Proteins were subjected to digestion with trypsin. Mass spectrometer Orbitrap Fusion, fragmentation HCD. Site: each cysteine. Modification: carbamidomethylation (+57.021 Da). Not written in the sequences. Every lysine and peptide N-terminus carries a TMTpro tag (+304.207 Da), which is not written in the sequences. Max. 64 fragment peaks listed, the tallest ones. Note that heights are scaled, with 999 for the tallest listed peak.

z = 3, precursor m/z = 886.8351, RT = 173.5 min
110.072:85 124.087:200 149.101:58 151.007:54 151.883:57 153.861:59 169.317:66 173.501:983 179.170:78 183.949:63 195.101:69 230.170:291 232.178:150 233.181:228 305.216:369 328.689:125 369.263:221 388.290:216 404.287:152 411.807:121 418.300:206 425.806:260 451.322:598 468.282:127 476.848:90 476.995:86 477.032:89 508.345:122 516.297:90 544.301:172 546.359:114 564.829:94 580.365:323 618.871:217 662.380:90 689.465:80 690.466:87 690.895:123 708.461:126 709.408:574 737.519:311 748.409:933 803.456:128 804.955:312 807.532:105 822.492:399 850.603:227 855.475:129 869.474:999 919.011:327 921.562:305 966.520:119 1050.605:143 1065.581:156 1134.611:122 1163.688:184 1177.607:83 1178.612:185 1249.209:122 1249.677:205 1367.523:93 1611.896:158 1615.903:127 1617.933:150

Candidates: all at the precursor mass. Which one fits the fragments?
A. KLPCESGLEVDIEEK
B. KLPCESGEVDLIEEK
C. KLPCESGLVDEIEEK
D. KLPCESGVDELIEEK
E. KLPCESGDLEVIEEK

Choice E (KLPCESGDLEVIEEK). Matched b and y ions per candidate: 12 for A, 15 for B, 12 for C, 13 for D and 18 for E.

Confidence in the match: confident, 99%
Annotation:
869.474: b(10)++
748.409: b(8)++
451.322: y(1)
709.408: y(3)
822.492: y(4)
305.216: whole tag
919.011: b(11)++
580.365: y(2)
804.955: b(9)++
737.519: b(1)
921.562: y(5)
425.806: b(2)++
850.603: b(2)
369.263: b(1)++
618.871: b(5)++
1163.688: y(7)
1050.605: y(6)
690.895: b(7)++
662.380: b(6)++
Apparently also in the isolation window: LQAGEYVSLGK/2 at m/z 887.03, with y(2) 508.345, b(2) 546.359, y(4) 708.461, b(5) 803.456, y(5) 807.532, b(6) 966.520